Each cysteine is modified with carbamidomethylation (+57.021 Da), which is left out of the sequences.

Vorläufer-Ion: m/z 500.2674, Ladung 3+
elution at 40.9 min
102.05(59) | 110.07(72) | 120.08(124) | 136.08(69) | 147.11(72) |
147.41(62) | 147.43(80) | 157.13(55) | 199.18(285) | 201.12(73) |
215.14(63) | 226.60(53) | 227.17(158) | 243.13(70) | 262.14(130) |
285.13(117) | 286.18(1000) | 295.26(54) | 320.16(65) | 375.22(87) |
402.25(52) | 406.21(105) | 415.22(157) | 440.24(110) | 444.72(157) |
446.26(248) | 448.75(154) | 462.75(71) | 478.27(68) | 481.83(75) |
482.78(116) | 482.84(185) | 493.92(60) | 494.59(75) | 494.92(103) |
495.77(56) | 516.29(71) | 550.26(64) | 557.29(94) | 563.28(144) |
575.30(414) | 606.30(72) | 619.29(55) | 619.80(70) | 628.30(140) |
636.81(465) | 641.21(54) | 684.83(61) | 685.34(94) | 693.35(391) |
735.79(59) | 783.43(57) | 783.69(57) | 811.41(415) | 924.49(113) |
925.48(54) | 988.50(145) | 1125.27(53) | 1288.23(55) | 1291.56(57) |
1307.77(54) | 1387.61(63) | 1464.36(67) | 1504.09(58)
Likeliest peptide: LLFHGENIEALDK
Reliability: firm
Modified residues: none
Molecular formula: C68H107N17O21
Precursor error: -1.6 ppm
Explained intensity: 54%
Precursor neutral mass: 1497.780 Da
Stretches of unproven order: G5-N7
What each peak is: imm(E) (102.05) | imm(H) (110.07) | imm(F) (120.08) | y1 (147.11) | a2 (199.18) | internal IE-CO (215.14) | b2 (227.17) | internal IE (243.13) | y2 (262.14) | internal FH (285.13) | y3 (375.22) | b7^2 (406.21) | y4 (446.26) | b8^2 (462.75) | parent-NH3^3 (494.59) | parent-NH3^3 isotope (494.92) | y5-H2O (557.29) | y10^2 (563.28) | y5 (575.30) | y11-NH3^2 (628.30) | y11^2 (636.81) | y12-NH3^2 (684.83) | y12-NH3^2 isotope (685.34) | y12^2 (693.35) | b7 (811.41) | b8 (924.49) | y9 (988.50)

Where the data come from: Conditions of this sample: run type: standard. Peptide fragmentation: HCD. Origin: chemical peptide synthesis.